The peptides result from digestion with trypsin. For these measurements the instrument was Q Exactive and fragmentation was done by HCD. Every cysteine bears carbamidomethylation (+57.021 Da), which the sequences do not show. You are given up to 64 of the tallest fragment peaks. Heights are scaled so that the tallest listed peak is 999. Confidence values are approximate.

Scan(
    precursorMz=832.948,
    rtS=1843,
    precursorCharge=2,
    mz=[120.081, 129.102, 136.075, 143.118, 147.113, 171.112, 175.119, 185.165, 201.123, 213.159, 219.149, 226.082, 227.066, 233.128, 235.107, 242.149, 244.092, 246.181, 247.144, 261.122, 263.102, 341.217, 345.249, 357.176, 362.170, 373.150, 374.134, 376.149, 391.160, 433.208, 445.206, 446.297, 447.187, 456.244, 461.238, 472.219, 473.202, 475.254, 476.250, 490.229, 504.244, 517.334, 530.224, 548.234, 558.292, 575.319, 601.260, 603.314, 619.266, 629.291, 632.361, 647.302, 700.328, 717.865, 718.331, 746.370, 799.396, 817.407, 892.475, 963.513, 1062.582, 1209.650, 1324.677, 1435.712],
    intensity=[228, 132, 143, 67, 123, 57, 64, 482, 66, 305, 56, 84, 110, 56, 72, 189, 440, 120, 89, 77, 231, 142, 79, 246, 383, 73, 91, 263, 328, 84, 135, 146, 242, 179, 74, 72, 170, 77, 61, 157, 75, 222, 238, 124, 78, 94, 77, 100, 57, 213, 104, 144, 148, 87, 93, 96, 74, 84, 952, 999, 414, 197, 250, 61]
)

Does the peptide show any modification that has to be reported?
Modifications to report: none.

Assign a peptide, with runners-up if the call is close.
{"VLQDFVAPYDATVVK": "very strong"}

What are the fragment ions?
120.081: imm(F), 129.102: y1-H2O, 136.075: imm(Y), 143.118: VA-CO internal, 147.113: y1, 171.112: VA internal, 185.165: a2, 201.123: TV internal, 213.159: b2, 219.149: FV-CO internal, 233.128: PY-CO internal, 235.107: DF-CO internal, 242.149: LQ internal, 244.092: QD internal, 246.181: y2, 247.144: FV internal, 261.122: PY internal, 263.102: DF internal, 341.217: b3, 345.249: y3, 357.176: LQD internal, 362.170: DFV internal, 376.149: PYD internal, 391.160: QDF internal, 433.208: DFVA internal, 446.297: y4, 447.187: APYD internal, 456.244: b4, 490.229: QDFV internal, 504.244: LQDF internal, 517.334: y5, 548.234: PYDAT internal, 575.319: a5, 603.314: b5, 632.361: y6, 647.302: PYDATV internal, 717.865: y13-H2O++, 892.475: y8, 963.513: y9, 1062.582: y10, 1209.650: y11, 1324.677: y12, 1435.712: y13-NH3

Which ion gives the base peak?
The ion observed at m/z 963.513 is y9. It represents the last 9 residues (APYDATVVK), charge 1+.

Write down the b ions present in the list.
b2, b3, b4 and b5.

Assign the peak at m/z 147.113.
Ion: y1. m/z: 147.113. Corresponds to the last residue (K), charge 1+.

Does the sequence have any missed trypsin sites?
No, none.